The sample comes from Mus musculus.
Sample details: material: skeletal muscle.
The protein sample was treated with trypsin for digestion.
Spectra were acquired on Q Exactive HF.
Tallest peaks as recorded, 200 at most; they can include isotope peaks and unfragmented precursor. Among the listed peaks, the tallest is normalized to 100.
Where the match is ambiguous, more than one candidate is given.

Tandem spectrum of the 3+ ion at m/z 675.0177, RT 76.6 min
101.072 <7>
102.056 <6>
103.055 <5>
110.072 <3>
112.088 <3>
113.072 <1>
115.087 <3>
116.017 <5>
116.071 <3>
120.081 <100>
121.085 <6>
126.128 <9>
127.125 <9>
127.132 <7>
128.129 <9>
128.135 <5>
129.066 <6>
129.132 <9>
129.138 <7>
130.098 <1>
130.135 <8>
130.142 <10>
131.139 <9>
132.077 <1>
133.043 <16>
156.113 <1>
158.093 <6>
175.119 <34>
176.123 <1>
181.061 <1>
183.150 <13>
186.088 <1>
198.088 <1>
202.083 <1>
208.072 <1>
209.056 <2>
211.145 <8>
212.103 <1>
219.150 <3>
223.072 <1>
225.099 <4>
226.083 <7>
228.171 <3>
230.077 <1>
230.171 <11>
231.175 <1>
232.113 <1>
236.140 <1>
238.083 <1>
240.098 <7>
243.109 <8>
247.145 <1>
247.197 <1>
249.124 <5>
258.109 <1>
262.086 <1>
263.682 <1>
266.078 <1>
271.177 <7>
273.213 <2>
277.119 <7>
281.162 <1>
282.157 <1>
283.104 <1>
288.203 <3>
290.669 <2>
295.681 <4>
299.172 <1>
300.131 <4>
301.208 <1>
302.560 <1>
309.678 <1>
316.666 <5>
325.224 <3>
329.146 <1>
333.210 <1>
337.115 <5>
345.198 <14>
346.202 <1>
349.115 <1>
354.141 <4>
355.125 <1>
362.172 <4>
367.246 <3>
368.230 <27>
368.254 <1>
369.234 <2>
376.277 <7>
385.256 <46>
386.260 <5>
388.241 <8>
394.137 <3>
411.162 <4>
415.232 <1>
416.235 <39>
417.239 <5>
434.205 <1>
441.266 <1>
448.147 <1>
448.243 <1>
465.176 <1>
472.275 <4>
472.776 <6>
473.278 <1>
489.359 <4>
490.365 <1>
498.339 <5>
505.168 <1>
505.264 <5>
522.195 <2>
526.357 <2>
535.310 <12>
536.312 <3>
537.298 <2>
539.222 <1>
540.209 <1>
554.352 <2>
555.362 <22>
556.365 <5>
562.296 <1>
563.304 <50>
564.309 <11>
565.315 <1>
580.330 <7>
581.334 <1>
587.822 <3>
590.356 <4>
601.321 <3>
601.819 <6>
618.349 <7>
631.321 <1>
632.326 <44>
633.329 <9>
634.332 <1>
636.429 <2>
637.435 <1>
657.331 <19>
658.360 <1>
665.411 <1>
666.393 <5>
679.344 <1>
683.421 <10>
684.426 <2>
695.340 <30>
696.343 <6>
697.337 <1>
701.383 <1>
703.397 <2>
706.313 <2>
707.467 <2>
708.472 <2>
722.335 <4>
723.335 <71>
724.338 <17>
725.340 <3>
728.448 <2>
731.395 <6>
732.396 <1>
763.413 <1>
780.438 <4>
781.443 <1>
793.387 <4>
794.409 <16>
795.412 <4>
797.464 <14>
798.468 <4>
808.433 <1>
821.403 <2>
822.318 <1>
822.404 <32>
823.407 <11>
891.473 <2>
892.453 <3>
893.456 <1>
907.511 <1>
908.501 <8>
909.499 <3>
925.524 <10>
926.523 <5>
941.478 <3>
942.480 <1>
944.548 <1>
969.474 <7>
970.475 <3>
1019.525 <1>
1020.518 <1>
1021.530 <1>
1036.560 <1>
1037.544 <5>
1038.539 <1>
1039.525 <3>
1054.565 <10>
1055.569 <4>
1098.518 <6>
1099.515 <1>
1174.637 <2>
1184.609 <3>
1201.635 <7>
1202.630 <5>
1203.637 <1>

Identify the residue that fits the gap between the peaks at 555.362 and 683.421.
The distance between the peaks is 128.059, which fits the residue mass of glutamine (Q), 128.059.

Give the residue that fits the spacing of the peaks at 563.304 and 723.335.
Observed 160.031, residue mass 160.031, matched to cysteine (C) with carbamidomethylation.

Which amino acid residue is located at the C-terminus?
R, arginine.

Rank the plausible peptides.
[+229.1629]-DAFC[+57.0215]VFEQNQGLPLR (99%)

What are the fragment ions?
ion	m/z
imm Q	101.072
imm E	102.056
imm R-NH3	112.088
imm F	120.081
imm F isotope	121.085
reporter	126.128
reporter	127.125
reporter	127.132
reporter	128.129
reporter	128.135
reporter	129.132
reporter	129.138
reporter	130.135
reporter	130.142
reporter	131.139
imm C(cam)	133.043
y1-NH3	158.093
y1	175.119
y1 isotope	176.123
int. LP-CO	183.150
int. QG	186.088
int. LP	211.145
int. VF-CO	219.150
cleaved tag	230.171
cleaved tag isotope	231.175
int. EQ-H2O	240.098
int. QN	243.109
int. VF	247.145
int. FE-CO	249.124
int. EQ	258.109
y2-NH3	271.177
int. FE	277.119
y2	288.203
int. QGL	299.172
int. NQG	300.131
b1	345.198
b1 isotope	346.202
y3-H2O	367.246
y3-NH3	368.230
y3-NH3 isotope	369.234
y3	385.256
y3 isotope	386.260
a2	388.241
b2	416.235
b2 isotope	417.239
y4	498.339
a3	535.310
a3 isotope	536.312
y5	555.362
y5 isotope	556.365
b3	563.304
b3 isotope	564.309
b3 2nd isotope	565.315
y10^2	601.321
y6-NH3	666.393
y6	683.421
y6 isotope	684.426
a4	695.340
a4 isotope	696.343
b4	723.335
b4 isotope	724.338
b4 2nd isotope	725.340
y7-NH3	780.438
y7-NH3 isotope	781.443
a5	794.409
a5 isotope	795.412
y7	797.464
y7 isotope	798.468
b5	822.404
b5 isotope	823.407
y8-NH3	908.501
y8-NH3 isotope	909.499
y8	925.524
y8 isotope	926.523
a6	941.478
a6 isotope	942.480
b6	969.474
b6 isotope	970.475
y9-H2O	1036.560
y9-NH3	1037.544
y9-NH3 isotope	1038.539
y9	1054.565
y9 isotope	1055.569
b7	1098.518
b7 isotope	1099.515
y10-NH3	1184.609
y10	1201.635
y10 isotope	1202.630
y10 2nd isotope	1203.637

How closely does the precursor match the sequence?
The mass error is +5.8 ppm, as the calculated m/z is 675.0138.